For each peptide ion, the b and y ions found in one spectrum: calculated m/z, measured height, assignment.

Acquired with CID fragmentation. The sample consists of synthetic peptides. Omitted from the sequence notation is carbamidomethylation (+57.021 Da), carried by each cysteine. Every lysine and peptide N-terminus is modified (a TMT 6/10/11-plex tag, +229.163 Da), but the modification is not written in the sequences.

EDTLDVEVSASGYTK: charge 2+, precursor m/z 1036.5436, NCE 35
359.213	40	b1
376.276	110	y1
474.240	250	b2
477.323	110	y2
575.287	80	b3
640.387	60	y3
688.371	100	b4
692.862	30	y11 2+
697.408	150	y4
749.404	10	y12 2+
784.440	200	y5
803.398	999	b5
855.477	170	y6
902.467	290	b6
942.509	430	y7
1041.578	50	y8
1130.578	290	b8
1170.620	270	y9
1217.610	90	b9
1269.689	639	y10
1288.647	80	b10
1375.679	60	b11
1384.716	250	y11
1432.700	40	b12
1497.800	60	y12
1595.764	60	b13
1598.848	240	y13
1696.812	60	b14
1713.874	60	y14

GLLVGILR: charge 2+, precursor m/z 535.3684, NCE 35
175.119	290	y1
287.192	120	b1
288.203	50	y2
392.276	10	y7 2+
400.276	240	b2
401.287	50	y3
458.309	140	y4
513.360	440	b3
557.377	170	y5
612.428	350	b4
669.450	919	b5
670.461	519	y6
782.534	999	b6
783.545	430	y7
895.618	460	b7

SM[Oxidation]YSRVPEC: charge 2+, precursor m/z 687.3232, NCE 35
405.144	400	y3
435.721	400	b5 2+
485.255	200	b6 2+
598.303	999	b8 2+
627.301	200	b3
660.313	200	y5

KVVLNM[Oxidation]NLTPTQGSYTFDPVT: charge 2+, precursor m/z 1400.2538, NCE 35
587.428	40	b1
679.330	10	y6
686.497	50	b2
785.565	90	b3
842.393	20	y7
843.505	20	b11 2+
898.649	80	b4
907.534	40	b12 2+
929.425	10	y8
936.045	30	b13 2+
979.561	90	b14 2+
986.447	10	y9
1012.692	70	b5
1061.093	60	b15 2+
1111.616	90	b16 2+
1159.727	70	b6
1185.151	50	b17 2+
1242.664	999	b18 2+
1273.770	60	b7
1291.190	50	b19 2+
1312.606	200	y12
1340.725	290	b20 2+
1386.854	70	b8
1413.653	10	y13
1487.902	460	b9
1584.955	10	b10
1686.002	30	b11
1814.061	70	b12
1871.083	10	b13
1958.115	30	b14

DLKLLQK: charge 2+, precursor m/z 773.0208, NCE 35
345.197	60	b1
376.276	150	y1
458.281	20	b2
504.334	70	y2
544.384	80	y5 2+
585.387	20	b6 2+
600.926	999	y6 2+
617.418	80	y3
730.502	140	y4
815.539	50	b3
928.623	70	b4
1041.707	80	b5
1087.760	20	y5
1169.766	110	b6
1200.844	30	y6

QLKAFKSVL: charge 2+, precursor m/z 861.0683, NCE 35
358.229	80	b1
411.768	10	y5 2+
471.313	70	b2
523.842	20	b5 2+
625.915	70	y7 2+
675.460	140	y4
682.458	110	y8 2+
702.471	659	b6 2+
745.987	919	b7 2+
795.521	999	b8 2+
822.529	120	y5
828.571	310	b3
893.566	190	y6
899.608	110	b4
1046.676	110	b5
1250.824	110	y7
1363.908	130	y8
1490.966	10	b7

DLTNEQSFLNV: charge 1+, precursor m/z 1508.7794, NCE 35
458.281	50	b2
559.329	70	b3
673.372	120	b4
802.414	330	b5
930.473	450	b6
1017.505	400	b7
1164.589	709	y10
1277.657	999	b9
1391.700	929	b10

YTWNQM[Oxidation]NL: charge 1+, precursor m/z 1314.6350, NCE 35
393.234	50	b1
494.281	170	b2
521.239	10	y4
635.282	40	y5
680.361	290	b3
794.403	460	b4
821.361	60	y6
922.409	999	y7
1069.497	460	b6
1183.540	679	b7

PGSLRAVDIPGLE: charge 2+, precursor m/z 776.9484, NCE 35
261.145	30	y2
318.166	10	y3
406.253	20	b6 2+
415.219	310	y4
455.787	50	b7 2+
471.276	30	b3
485.272	10	y9 2+
513.301	999	b8 2+
528.303	200	y5
541.814	10	y10 2+
569.843	240	b9 2+
584.361	40	b4
585.330	20	y11 2+
618.369	120	b10 2+
643.330	20	y6
646.880	440	b11 2+
703.422	579	b12 2+
740.462	80	b5
742.398	30	y7
811.499	20	b6
910.567	50	b7
969.536	10	y9
1025.594	659	b8
1082.620	20	y10
1138.678	440	b9
1169.652	20	y11
1226.674	20	y12
1292.752	30	b11

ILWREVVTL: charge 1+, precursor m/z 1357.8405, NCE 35
456.338	437	b2
642.418	437	b3
716.430	140	y6
798.519	406	b4
902.509	312	y7
927.561	937	b5
1015.594	203	y8
1026.630	281	b6
1125.698	546	b7
1226.746	999	b8

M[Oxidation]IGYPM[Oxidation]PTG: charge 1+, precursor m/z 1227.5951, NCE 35
377.206	100	b1
490.290	290	b2
518.228	80	y5
547.311	230	b3
681.291	130	y6
710.374	999	b4
738.313	190	y7
807.427	40	b5
851.397	460	y8
954.463	360	b6
1152.563	130	b8

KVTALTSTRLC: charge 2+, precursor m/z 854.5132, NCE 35
292.133	20	y2
318.660	10	y5 2+
448.234	80	y3
486.336	130	b5 2+
536.860	150	b6 2+
549.281	50	y4
561.303	10	y10 2+
580.376	50	b7 2+
587.428	490	b1
630.900	90	b8 2+
636.313	130	y5
686.497	290	b2
708.951	999	b9 2+
737.361	160	y6
765.493	490	b10 2+
787.544	190	b3
858.581	160	b4
921.482	130	y8
971.665	230	b5
1022.530	310	y9
1072.713	130	b6
1121.598	420	y10
1159.745	70	b7
1260.793	100	b8
1416.894	10	b9